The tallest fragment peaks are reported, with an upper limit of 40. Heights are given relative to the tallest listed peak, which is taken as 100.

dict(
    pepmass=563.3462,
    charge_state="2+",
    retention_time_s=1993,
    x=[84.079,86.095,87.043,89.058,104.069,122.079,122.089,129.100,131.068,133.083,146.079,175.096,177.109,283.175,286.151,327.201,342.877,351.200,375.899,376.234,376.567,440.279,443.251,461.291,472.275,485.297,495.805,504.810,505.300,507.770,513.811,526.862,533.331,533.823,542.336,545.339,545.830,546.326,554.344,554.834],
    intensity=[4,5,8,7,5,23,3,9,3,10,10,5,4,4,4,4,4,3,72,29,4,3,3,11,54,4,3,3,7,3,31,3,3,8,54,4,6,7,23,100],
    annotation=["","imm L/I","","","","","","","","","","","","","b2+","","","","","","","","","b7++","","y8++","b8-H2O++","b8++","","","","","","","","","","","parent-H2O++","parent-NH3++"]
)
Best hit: RERIIPRSV, probability 95%
Modified residues: none | Formula: C48H88N18O13 | Backbone bonds with an ion: 4 of 8 | Protein: Nucleosome assembly protein 1-like 1 (NAP1L1, P55209) | Location: 331-339 | Organism: Homo sapiens | Measured neutral mass: 1124.678 Da | Stretches of unproven order: R3-R7

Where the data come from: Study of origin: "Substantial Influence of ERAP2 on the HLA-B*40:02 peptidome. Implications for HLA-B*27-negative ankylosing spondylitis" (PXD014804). The sample was taken from Homo sapiens. Sample conditions: strain: HMy2.C1R transfected with HLA-B*40:02; material: B lymphoblastoid cells; extract: HLA class I-bound peptides (W6/32 immunoaffinity, acid elution). There was no protease digestion in this experiment. The fragmentation method was HCD, and the measurements were made on Q Exactive.